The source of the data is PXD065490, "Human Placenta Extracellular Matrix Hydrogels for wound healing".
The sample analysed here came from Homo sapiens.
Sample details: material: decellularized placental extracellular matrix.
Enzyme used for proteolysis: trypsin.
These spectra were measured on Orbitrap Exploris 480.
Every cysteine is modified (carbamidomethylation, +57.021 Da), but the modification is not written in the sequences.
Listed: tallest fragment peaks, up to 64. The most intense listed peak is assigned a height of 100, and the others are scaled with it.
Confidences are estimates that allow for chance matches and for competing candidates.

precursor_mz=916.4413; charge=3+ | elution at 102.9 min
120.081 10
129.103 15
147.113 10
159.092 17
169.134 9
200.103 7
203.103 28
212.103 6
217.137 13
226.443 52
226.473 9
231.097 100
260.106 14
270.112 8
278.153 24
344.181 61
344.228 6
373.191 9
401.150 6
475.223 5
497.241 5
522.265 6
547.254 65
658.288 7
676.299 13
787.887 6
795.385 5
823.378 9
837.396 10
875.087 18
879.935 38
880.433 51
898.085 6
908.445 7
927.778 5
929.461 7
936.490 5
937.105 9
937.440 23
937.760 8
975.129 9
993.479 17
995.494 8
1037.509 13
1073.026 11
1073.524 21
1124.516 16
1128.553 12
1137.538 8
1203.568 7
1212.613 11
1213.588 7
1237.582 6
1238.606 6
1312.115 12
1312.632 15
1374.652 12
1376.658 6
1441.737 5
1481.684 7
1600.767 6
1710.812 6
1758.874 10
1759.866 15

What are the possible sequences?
{"TELMQASLDPSVTHLMGLFEPGDMK": "very strong"}

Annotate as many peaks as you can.
120.081 is imm(F), 129.103 is y1-H2O, 147.113 is y1, 200.103 is QA internal, 203.103 is a2, 231.097 is b2, 260.106 is MQ internal, 270.112 is PGD internal, 278.153 is y2, 344.181 is b3, 373.191 is LMQ internal, 401.150 is PGDM internal, 475.223 is b4, 497.241 is y9(2+), 522.265 is PSVTH internal, 547.254 is y5, 658.288 is y6-H2O, 676.299 is y6, 787.887 is y14(2+), 823.378 is y7, 879.935 is y16(2+), 880.433 is y16(2+) M+1, 937.440 is y17(2+), 993.479 is y9, 1037.509 is y19(2+), 1073.026 is y20(2+), 1073.524 is y20(2+) M+1, 1124.516 is y10, 1128.553 is y21-NH3(2+), 1237.582 is y11, 1374.652 is y12, 1758.874 is y16, 1759.866 is y16 M+1

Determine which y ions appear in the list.
y1, y2, y5, y6, y7, y9, y10, y11, y12, y14, y16, y17, y19 and y20.

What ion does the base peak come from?
Identity of m/z 231.097: b2 - the first 2 residues (TE), charge 1+.

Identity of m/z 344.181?
The m/z 344.181 peak is b3, meaning the first 3 residues (TEL), charge 1+.

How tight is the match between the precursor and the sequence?
Theory gives m/z 916.4411; the error is then +0.2 ppm.